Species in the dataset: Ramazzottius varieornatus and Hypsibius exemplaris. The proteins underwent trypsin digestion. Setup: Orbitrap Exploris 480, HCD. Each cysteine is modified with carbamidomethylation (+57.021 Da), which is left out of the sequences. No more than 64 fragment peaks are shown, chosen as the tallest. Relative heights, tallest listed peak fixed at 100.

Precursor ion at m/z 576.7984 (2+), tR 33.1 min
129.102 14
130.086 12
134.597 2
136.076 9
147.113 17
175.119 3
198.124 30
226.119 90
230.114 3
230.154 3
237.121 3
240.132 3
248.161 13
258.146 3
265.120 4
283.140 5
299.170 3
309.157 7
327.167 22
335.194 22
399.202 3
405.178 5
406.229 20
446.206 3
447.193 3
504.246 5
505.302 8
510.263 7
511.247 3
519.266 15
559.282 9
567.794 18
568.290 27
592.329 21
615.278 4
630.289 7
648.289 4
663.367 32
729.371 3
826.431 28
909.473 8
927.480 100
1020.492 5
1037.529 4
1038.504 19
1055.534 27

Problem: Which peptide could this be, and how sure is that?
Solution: PQTYASVASTK
How sure: 99%

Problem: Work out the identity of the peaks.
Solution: y1-H2O at 129.102 | y1-NH3 at 130.086 | Imm-Y at 136.076 | y1 at 147.113 | a2 at 198.124 | b2 at 226.119 | int QT at 230.114 | y2-H2O at 230.154 | int TY-CO at 237.121 | int ASV-H2O at 240.132 | y2 at 248.161 | int ASV at 258.146 | int TY at 265.120 | a3 at 299.170 | b3-H2O at 309.157 | b3 at 327.167 | y3 at 335.194 | y4 at 406.229 | y5 at 505.302 | y10-H2O²⁺ at 519.266 | precursor-H2O²⁺ at 567.794 | precursor-NH3²⁺ at 568.290 | y6 at 592.329 | b6-H2O at 630.289 | b6 at 648.289 | y7 at 663.367 | y8 at 826.431 | y9-H2O at 909.473 | y9 at 927.480 | y10-H2O at 1037.529 | y10-NH3 at 1038.504 | y10 at 1055.534

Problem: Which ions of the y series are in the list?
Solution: y1, y2, y3, y4, y5, y6, y7, y8, y9 and y10.

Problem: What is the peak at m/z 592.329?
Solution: Ion: y6. m/z: 592.329. Corresponds to the last 6 residues (SVASTK), charge 1+.

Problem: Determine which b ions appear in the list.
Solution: b2, b3 and b6.